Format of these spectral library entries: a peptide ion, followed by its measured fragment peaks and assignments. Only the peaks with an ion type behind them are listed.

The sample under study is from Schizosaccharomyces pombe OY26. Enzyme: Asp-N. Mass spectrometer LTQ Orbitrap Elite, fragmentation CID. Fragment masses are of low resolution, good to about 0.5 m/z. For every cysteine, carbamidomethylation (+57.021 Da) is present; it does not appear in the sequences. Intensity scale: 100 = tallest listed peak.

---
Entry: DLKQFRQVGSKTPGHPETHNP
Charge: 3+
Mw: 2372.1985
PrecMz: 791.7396
mz_array: [579.20,644.29,694.22,695.06,715.67,753.75,831.34,840.87,888.23,953.89,985.35,986.39,1015.38,1016.47,1072.62,1086.37,1287.62]
intensity_array: [6,3,6,15,16,100,3,20,2,12,8,5,3,2,14,2,2]
label: ["y5-H2O","b11²⁺","y6","b12²⁺","b19³⁺ or y19³⁺","y20³⁺ or b20³⁺","y7","b15²⁺","y8","b17²⁺","y9","y9+i","b8","b8+i","b19²⁺ or b9","y10","b11"]
Match probability: 0.99

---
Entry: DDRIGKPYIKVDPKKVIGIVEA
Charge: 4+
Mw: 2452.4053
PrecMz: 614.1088
mz_array: [483.03,527.52,701.36,713.14,789.17]
intensity_array: [14,54,100,9,16]
label: ["b4-NH3","y10²⁺","b12²⁺","b19³⁺","b21³⁺"]
Match probability: 0.99

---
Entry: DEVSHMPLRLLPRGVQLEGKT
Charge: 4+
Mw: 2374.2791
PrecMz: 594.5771
mz_array: [217.02,245.07,550.15,648.17,678.48,710.27,753.05,971.54]
intensity_array: [10,18,6,16,100,43,87,6]
label: ["a2","b2","b5-H2O","b17³⁺","y18³⁺","b19³⁺","b20³⁺","b17²⁺"]
Match probability: 0.99